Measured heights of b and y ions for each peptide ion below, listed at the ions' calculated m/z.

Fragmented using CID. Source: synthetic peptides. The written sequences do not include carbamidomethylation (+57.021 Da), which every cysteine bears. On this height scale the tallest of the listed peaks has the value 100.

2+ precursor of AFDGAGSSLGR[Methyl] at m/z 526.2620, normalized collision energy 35
189.135 2 y1
219.113 14 b2
246.156 9 y2
334.140 18 b3
359.240 10 y3
391.161 5 b4
417.209 21 y9 2+
446.272 23 y4
462.198 45 b5
490.743 6 y10 2+
519.220 8 b6
533.304 18 y5
590.326 100 y6
606.252 12 b7
661.363 12 y7
693.284 5 b8
718.384 29 y8
806.368 7 b9
833.411 50 y9
863.389 2 b10

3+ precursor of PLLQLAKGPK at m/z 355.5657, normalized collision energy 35
147.113 4 y1
211.144 12 b2
215.145 2 y4 2+
244.166 1 y2
250.663 2 y5 2+
301.187 12 y3
307.205 4 y6 2+
324.228 3 b3
371.235 5 y7 2+
411.266 8 b8 2+
427.777 100 y8 2+
429.282 12 y4
452.287 16 b4
459.792 2 b9 2+
484.319 72 y9 2+
500.319 13 y5
565.371 8 b5
613.403 13 y6
636.408 3 b6
741.462 3 y7

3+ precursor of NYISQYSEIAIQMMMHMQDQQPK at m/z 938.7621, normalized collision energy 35
278.114 1 b2
391.198 8 b3
500.283 2 y4
606.288 1 b5
702.798 1 y11 2+
766.827 2 y12 2+
769.352 2 b6
823.370 3 y13 2+
856.384 1 b7
858.888 5 y14 2+
874.409 1 y7
915.430 5 y15 2+
979.951 5 y16 2+
1023.467 21 y17 2+
1104.999 21 y18 2+
1169.547 12 b10
1212.544 100 y20 2+
1269.086 66 y21 2+

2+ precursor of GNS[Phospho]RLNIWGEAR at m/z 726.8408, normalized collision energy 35
246.156 64 y2
339.070 2 b3
361.653 9 b6 2+
366.195 6 y6 2+
375.199 4 y3
418.195 3 b7 2+
432.220 22 y4
495.171 12 b4
511.234 5 b8 2+
539.745 7 b9 2+
557.809 100 y9 2+
604.266 5 b10 2+
608.255 16 b5
618.299 67 y5
639.785 13 b11 2+
641.309 29 y10 2+
698.330 35 y11 2+
731.383 6 y6
835.382 29 b7
845.426 28 y7
958.510 21 y8
1021.461 19 b8
1078.483 6 b9
1207.526 35 b10
1278.563 7 b11